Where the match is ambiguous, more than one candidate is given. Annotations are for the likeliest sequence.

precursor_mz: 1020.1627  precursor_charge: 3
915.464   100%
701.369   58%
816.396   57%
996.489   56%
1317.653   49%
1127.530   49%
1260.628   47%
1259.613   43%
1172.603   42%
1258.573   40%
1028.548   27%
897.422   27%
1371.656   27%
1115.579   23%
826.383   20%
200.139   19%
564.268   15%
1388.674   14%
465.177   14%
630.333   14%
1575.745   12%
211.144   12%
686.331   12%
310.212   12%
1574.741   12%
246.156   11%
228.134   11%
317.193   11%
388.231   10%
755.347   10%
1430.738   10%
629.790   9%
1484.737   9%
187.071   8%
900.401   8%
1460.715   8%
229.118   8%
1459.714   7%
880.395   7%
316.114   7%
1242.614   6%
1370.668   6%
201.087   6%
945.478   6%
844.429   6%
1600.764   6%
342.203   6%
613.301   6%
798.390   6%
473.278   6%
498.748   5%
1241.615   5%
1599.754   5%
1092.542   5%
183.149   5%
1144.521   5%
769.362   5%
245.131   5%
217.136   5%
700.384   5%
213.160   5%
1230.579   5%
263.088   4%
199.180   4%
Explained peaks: 187.071 (DA internal), 200.139 (a2), 201.087 (AE internal), 213.160 (IV internal), 217.136 (ML-CO internal), 228.134 (b2), 229.118 (ID internal), 245.131 (ML internal), 246.156 (y2), 263.088 (MM internal), 316.114 (DAE internal), 317.193 (y3), 342.203 (LID internal), 388.231 (y4), 498.748 (b9^2+), 564.268 (b10^2+), 613.301 (y6-NH3), 629.790 (b11^2+), 630.333 (y6), 686.331 (b12^2+), 701.369 (y7), 755.347 (b6), 798.390 (y8-H2O), 816.396 (y8), 826.383 (b7), 880.395 (b8-NH3), 897.422 (b8), 915.464 (y9), 996.489 (b9), 1028.548 (y10), 1115.579 (y11), 1127.530 (b10), 1172.603 (y12), 1230.579 (a11), 1241.615 (y13-H2O), 1242.614 (y13-NH3), 1258.573 (b11), 1370.668 (y14-H2O), 1371.656 (b12), 1388.674 (y14), 1459.714 (y15), 1460.715 (y15 M+1), 1484.737 (b13), 1574.741 (y16), 1575.745 (y16 M+1), 1599.754 (b14), 1600.764 (b14 M+1)
Peptide: NIFENHAAVMMLIDAESGSIVDANQAAAR [99%]
Mods: none | Molecular formula: C129H208N38O44S2 | Calculated mass: 3057.4648 Da | Explained intensity: 77% | Backbone bonds with an ion: 21 of 28 | Protein match: histidine kinase (CT0531, Q8KF01) | Protein's organism: Chlorobaculum tepidum | Residues the ladder does not order: N1-I2, F3-H6, E16-S17, N24-Q25, A28-R29

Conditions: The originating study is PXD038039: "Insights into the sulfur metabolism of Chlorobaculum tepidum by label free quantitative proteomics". The sample under study is from Chlorobaculum tepidum TLS. Conditions of this sample: material: whole cell lysate; time: 20 hours post incubation. Enzymatic digestion was performed using trypsin. For these spectra the fragmentation method was HCD.